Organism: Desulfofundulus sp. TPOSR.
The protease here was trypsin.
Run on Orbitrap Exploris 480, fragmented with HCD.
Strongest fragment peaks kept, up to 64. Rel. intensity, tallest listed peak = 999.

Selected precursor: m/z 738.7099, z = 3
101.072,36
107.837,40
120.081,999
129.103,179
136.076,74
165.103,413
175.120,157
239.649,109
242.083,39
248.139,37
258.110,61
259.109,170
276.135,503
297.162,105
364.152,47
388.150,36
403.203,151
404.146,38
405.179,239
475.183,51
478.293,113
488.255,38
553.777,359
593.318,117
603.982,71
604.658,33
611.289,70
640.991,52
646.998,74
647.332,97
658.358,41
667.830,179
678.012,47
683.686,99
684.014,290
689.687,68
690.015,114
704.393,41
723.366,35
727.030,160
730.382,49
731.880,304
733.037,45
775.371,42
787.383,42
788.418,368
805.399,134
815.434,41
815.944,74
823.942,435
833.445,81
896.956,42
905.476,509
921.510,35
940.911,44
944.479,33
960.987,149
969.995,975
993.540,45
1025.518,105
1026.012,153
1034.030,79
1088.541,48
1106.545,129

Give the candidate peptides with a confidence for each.
1) FQEYALKLDMGLPDDFRR (99%)

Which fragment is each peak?
y1 +R at 175.12; y3 +FR at 478.29; y3++ at 239.65; y4 +D at 593.32; y4++ at 297.16; y6 +PD at 805.40; y6++ at 403.20; y8++ +GL at 488.26; y9 +M at 1106.55; y9++ at 553.78; y10++ +D at 611.29; y11++ +L at 667.83; y12++ +K at 731.88; y13++ +L at 788.42; y14++ +A at 823.94; y15++ +Y at 905.48; y15+++ at 603.98; y16++ +E at 970.00; y16+++ at 647.00; y17++ +Q at 1034.03; y17+++ at 689.69; b2 +FQ at 276.14; b3 +E at 405.18; b8 at 993.54; y6-H2O at 787.38; y9-H2O at 1088.54; y12-NH3++ at 723.37; y14-NH3++ at 815.43; y15-NH3++ at 896.96; y16-H2O++ at 960.99; y17-NH3++ at 1025.52; b2-NH3 at 259.11; b3-NH3 at 388.15; a2 at 248.14; precursor-NH3+++ at 733.04; QE internal at 258.11; EYA internal at 364.15; PDDF internal at 475.18; immonium Q at 101.07; immonium F at 120.08; immonium Y at 136.08; y16+++ iso1 at 647.33; y17+++ iso1 at 690.02; y17-NH3++ iso1 at 1026.01